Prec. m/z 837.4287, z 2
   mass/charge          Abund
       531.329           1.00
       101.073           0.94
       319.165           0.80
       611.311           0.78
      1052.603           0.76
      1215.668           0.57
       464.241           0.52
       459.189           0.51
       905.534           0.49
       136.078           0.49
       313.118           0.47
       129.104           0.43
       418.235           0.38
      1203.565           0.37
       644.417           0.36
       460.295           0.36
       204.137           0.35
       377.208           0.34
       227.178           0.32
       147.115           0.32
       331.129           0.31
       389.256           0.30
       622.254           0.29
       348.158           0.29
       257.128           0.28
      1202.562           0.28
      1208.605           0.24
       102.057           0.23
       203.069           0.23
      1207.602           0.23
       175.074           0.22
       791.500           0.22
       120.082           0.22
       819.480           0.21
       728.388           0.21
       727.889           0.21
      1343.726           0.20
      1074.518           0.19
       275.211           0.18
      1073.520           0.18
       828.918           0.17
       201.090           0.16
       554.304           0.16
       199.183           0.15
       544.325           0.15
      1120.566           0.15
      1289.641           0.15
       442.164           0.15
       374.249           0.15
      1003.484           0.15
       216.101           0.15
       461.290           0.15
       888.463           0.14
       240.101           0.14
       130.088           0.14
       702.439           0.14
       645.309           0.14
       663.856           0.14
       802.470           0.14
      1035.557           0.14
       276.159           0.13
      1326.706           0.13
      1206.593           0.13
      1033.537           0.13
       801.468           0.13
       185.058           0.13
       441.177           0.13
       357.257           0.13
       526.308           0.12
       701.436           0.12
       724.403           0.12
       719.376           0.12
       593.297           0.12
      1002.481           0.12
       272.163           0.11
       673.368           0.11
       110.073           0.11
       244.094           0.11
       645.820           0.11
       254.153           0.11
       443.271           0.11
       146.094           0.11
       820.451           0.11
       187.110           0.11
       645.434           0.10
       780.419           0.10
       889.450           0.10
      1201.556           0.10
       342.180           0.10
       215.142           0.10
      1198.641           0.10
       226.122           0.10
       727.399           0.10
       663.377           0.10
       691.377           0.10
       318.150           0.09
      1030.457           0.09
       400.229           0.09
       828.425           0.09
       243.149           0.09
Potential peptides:
* DSQQYFNFIAANKK (confident, 99%)
Elemental formula: C76H112N20O23; Mass error: +13.1 ppm; Explained intensity: 47%; Residues whose order the peaks leave open: D1-S2, N7-F8
Ion assignments: 101.07 imm Q; 120.08 imm F; 129.10 y1-18; 130.09 y1-17; 136.08 imm Y; 147.12 y1; 175.07 a2; 185.06 b2-18; 203.07 b2; 257.13 int. AAN; 275.21 y2; 313.12 b3-18; 331.13 b3; 389.26 y3; 441.18 b4-18; 442.16 b4-17; 443.27 y4-17; 459.19 b4; 460.30 y4; 531.33 y5; 622.25 b5; 644.42 y6; 663.86 y11-17^2+; 727.89 y12-17^2+; 728.39 y12-17^2+ M+1; 828.43 prec-18^2+; 828.92 prec-17^2+; 905.53 y8; 1052.60 y9; 1198.64 y10-17; 1215.67 y10; 1326.71 y11-17; 1343.73 y11

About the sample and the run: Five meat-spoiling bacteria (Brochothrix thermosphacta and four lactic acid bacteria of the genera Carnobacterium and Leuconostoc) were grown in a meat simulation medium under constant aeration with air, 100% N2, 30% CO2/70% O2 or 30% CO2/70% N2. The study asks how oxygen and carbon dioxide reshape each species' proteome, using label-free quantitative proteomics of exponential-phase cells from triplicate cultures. Conditions of this sample: material: bacterial cells; medium: meat simulation medium; time: exponential growth phase. Protease: trypsin. Fragmentation: HCD; instrument: Q Exactive HF-X.